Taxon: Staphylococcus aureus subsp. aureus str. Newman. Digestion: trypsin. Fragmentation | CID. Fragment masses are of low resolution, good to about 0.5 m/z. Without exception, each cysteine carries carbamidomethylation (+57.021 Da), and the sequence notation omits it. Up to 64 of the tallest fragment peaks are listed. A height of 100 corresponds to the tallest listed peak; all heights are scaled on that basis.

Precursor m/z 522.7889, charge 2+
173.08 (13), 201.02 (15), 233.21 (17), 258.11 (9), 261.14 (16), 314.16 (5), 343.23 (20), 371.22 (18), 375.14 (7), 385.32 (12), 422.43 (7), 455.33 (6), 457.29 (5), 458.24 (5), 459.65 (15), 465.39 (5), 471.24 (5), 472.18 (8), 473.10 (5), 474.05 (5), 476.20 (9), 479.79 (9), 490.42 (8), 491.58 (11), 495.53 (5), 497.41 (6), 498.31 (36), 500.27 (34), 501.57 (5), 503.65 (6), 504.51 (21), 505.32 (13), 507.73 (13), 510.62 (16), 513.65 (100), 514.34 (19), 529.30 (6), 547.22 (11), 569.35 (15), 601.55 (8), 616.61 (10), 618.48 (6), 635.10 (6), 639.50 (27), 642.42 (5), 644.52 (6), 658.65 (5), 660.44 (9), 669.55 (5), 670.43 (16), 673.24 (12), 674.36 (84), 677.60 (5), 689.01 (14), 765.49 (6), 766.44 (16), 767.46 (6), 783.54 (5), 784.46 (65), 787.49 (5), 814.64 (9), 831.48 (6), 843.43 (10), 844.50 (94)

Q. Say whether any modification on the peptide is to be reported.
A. Yes. Modification entry: a heavy SILAC label on R9.

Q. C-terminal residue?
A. Arginine (R).

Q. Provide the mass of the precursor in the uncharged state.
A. Applying (m/z − 1.00728) × 2 yields 1043.563 Da.

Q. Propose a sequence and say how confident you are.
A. LFNTALAER[+10.0083]
Conf.: 99%
Runners-up: n/a

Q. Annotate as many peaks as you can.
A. 233.21 -> a2 | 261.14 -> b2 | 314.16 -> y2 | 375.14 -> b3 | 385.32 -> y3 | 458.24 -> b4-H2O | 476.20 -> b4 | 498.31 -> y4 | 513.65 -> p-H2O++ | 529.30 -> b5-H2O | 547.22 -> b5 | 569.35 -> y5 | 642.42 -> b6-H2O | 660.44 -> b6 | 670.43 -> y6 | 766.44 -> y7-H2O | 784.46 -> y7 | 843.43 -> b8-NH3

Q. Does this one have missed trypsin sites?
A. No, none.

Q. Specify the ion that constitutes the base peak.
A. You are looking at p-H2O++ at m/z 513.65, which corresponds to the whole peptide after loss of water.

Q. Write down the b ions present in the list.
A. b2, b3, b4, b5 and b6.

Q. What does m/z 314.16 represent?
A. m/z 314.16 represents y2, namely the last 2 residues (ER), charge 1+.